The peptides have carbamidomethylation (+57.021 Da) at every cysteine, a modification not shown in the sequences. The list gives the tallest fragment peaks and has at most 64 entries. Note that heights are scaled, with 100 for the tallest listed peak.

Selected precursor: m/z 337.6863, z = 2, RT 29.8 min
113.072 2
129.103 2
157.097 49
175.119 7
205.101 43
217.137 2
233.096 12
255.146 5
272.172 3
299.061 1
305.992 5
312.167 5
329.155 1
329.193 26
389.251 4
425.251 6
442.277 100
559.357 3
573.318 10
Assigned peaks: 175.119 y1; 272.172 y2; 329.193 y3; 442.277 y4; 573.318 y5; 233.096 b2; 255.146 y2-NH3; 312.167 y3-NH3; 425.251 y4-NH3; 205.101 a2
Hits:
  TMLGPR | secure, 99%
Modifications: none | Formula: C28H51N9O8S | Calculated mass: 673.3581 Da | Precursor error: -0.1 ppm | Backbone bonds with an ion: 5 of 5 | From protein: mRNA-capping enzyme (RNGTT, O60942) | Position in protein: 29-34 | Taxon: Homo sapiens | Observed mass: 673.358 Da | Order taken from the database: none

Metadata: Origin (species): Homo sapiens. The peptides come from proteins digested with trypsin. Fragmentation technique: HCD.